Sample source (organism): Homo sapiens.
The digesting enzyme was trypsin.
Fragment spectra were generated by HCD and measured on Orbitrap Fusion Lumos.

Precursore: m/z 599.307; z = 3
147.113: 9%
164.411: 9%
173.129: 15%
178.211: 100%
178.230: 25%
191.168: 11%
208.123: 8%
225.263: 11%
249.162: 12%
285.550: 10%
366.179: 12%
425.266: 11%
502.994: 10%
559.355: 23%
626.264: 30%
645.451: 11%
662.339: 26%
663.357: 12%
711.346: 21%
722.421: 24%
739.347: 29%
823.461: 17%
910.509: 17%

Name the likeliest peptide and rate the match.
DHIMEIFSTYGK[GG]IK
Est. probability: 98%

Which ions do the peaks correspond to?
626.26 = b5, 739.35 = b6, 722.42 = y5, 559.36 = y4, 910.51 = y7, 823.46 = y6, 366.18 = b3, 147.11 = y1

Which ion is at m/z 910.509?
The peak at m/z 910.509 belongs to y7, i.e. the last 7 residues (STYGKIK), charge 1+.

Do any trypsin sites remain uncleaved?
None.